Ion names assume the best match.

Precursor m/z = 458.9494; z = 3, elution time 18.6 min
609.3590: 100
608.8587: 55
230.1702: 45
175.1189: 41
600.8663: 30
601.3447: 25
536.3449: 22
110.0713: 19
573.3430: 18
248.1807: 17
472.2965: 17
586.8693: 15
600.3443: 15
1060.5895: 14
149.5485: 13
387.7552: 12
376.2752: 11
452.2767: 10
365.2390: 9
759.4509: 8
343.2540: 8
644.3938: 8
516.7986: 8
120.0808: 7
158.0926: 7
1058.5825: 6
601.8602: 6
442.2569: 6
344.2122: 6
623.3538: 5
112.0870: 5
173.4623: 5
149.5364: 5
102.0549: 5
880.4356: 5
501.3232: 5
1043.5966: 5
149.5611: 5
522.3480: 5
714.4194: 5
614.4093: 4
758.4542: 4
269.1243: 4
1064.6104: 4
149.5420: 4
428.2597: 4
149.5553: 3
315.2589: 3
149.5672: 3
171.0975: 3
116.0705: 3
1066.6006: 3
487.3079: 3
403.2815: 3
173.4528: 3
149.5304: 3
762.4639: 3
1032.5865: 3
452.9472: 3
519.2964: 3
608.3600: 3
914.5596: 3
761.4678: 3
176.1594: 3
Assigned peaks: y1 +R at 175.1189 | y4++ +IK(tmt)E at 387.7552 | y5++ +E at 452.2767 | y6 +E at 1032.5865 | y6++ at 516.7986 | b1 +(tmt)-L at 343.2540 | b2 +E at 472.2965 | b3 +E at 601.3447 | b4 +I at 714.4194 | b5++ +K(tmt) at 536.3449 | b6++ +E at 600.8663 | y1-NH3 at 158.0926 | y3-NH3 at 644.3938 | a1 at 315.2589 | a3 at 573.3430 | precursor-H2O+++ at 452.9472 | Imm-E at 102.0549 | Imm-R-NH3 at 112.0870 | whole tag at 230.1702
ID: (tmt)-LEEIK(tmt)ER (confidence 95%)
Formula: C55[13C]8H109N13[15N]2O18
Precursor mass error: -1.5 ppm
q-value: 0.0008

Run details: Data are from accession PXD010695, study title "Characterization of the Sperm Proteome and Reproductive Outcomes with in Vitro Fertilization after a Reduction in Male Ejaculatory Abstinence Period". Source species: Homo sapiens. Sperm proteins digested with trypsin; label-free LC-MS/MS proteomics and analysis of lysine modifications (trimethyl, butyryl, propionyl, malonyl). Recorded for this sample: material: sperm from semen; clinical group: normal. Proteolytic enzyme: trypsin. Recorded with HCD fragmentation (instrument: Orbitrap Fusion).